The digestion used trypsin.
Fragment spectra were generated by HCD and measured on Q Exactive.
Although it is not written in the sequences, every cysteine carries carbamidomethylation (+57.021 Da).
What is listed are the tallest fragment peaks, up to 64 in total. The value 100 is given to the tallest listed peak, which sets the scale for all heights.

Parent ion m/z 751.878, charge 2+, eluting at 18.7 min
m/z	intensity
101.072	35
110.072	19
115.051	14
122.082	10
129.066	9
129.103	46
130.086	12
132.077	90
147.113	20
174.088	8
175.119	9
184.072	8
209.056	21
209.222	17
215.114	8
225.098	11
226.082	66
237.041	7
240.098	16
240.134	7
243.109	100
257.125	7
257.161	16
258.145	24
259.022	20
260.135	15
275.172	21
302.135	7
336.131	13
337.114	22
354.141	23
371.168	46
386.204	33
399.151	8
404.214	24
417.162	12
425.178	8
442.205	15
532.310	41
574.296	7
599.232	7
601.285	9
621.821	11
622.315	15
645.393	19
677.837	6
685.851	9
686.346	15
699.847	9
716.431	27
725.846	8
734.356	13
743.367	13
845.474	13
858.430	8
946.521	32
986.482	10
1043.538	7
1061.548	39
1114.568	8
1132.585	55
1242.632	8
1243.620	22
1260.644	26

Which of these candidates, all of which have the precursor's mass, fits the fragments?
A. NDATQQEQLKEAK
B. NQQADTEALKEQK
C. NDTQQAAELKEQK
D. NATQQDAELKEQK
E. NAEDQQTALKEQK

(B)

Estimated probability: 99%
Peak annotations:
- imm(Q), 101.072
- y1-H2O+, 129.103
- y1-NH3+, 130.086
- y1+, 147.113
- a2+, 215.114
- b2-H2O+, 225.098
- b2-NH3+, 226.082
- b2+, 243.109
- internal QQ, 257.125
- y2-H2O+, 257.161
- y2-NH3+, 258.145
- y2+, 275.172
- internal TEA, 302.135
- b3-NH3+, 354.141
- b3+, 371.168
- y3-H2O+, 386.204
- y3+, 404.214
- internal ADTE, 417.162
- b4-NH3+, 425.178
- b4+, 442.205
- y4+, 532.310
- y11-H2O++, 621.821
- y11-NH3++, 622.315
- y5+, 645.393
- y12-H2O++, 685.851
- y12-NH3++, 686.346
- y6+, 716.431
- precursor-NH3++, 743.367
- y7+, 845.474
- y8+, 946.521
- y9-H2O+, 1043.538
- y9+, 1061.548
- y10-H2O+, 1114.568
- y10+, 1132.585
- y11-H2O+, 1242.632
- y11-NH3+, 1243.620
- y11+, 1260.644